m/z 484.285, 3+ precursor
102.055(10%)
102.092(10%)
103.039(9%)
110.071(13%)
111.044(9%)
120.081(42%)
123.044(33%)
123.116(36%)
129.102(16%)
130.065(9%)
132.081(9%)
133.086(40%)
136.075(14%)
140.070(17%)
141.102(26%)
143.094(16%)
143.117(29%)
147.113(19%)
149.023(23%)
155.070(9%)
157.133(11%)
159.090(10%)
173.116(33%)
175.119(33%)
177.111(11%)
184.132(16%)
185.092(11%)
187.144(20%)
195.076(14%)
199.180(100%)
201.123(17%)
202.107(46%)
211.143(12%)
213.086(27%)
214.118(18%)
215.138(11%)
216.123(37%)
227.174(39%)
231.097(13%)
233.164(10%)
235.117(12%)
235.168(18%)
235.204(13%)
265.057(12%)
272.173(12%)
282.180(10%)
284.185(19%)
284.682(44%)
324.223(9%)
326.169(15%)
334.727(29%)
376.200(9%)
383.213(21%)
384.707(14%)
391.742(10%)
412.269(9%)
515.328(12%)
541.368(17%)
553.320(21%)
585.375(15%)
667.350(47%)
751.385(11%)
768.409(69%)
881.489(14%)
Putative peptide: ETLILITNGLHAR (99%)
Elemental formula: C64H111N19O19; Monoisotopic mass: 1449.8304 Da; Bonds covered: 6 of 12; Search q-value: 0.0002; Protein match: Hyaluronan and proteoglycan link protein 2 (HAPLN2, Q9GZV7); Species: Homo sapiens
Peak annotations: 175.119 (y1 +R), 383.213 (y3 +HA), 553.320 (y5 +GL), 768.409 (y7 +TN), 384.707 (y7^2+), 881.489 (y8 +I), 231.097 (b2 +ET), 751.385 (y7-17), 213.086 (b2-18), 326.169 (b3-18), 102.055 (a1), 110.071 (imm(H))

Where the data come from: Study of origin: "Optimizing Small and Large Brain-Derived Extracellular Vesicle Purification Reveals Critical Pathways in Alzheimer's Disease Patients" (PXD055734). Derived from Homo sapiens. Sample details: material: brain-derived extracellular vesicles (prefrontal cortex, post-mortem); clinical group: Alzheimer's disease; extract: enriched-small extracellular vesicles; brain dissociation enzyme: collagenase. Digestion was done with trypsin. Tandem mass spectra were obtained on Q Exactive by means of HCD fragmentation.